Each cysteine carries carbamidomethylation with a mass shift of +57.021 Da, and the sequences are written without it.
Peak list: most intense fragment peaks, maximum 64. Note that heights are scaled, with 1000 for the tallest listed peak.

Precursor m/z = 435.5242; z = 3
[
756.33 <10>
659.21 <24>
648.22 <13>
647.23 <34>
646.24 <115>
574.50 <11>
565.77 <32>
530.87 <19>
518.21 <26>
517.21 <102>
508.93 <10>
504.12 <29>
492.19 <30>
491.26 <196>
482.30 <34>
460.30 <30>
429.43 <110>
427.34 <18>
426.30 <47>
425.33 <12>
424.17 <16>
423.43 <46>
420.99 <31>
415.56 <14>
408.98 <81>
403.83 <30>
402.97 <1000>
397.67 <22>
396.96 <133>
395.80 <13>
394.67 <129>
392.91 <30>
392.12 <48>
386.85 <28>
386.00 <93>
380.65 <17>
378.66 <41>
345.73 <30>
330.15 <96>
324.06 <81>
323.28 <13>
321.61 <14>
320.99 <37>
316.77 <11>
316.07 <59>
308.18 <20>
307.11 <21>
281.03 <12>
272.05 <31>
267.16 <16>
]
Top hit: RS(+79.97)PTHEMNPR, probability 99%
Mods: phosphorylation on S2
Molecular formula: C49H82N19O19PS
Monoisotopic mass: 1303.5493 Da
Mass error: +1.1 ppm
Explained intensity: 68%
Backbone bonds with an ion: 7 of 9
Taxon: Mus musculus
Identified fragments:
m/z 272.05: y2
m/z 517.21: y4
m/z 646.24: y5
m/z 392.12: y6++
m/z 491.26: y8++
m/z 324.06: b2
m/z 420.99: b3
m/z 659.21: b5
m/z 330.15: b5++
m/z 394.67: b6++
m/z 460.30: b7++
m/z 424.17: b4-H3PO4
m/z 504.12: b4-H2O
m/z 345.73: b6-H3PO4++
m/z 402.97: parent-H3PO4+++
m/z 429.43: parent-H2O+++
m/z 518.21: y4 13C
m/z 647.23: y5 13C

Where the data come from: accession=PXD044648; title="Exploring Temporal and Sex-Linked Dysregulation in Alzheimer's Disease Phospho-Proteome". The sample comes from Mus musculus. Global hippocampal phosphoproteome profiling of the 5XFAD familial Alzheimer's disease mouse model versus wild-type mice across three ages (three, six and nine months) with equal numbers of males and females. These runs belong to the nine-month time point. The sample: material: hippocampus; time: 9 months of age; extract: TiO2-enriched phosphopeptides. The proteins were cleaved with trypsin. Instrument and fragmentation method: LTQ Orbitrap Elite, CID. Low-resolution MS/MS; allow 0.5 m/z on fragment masses.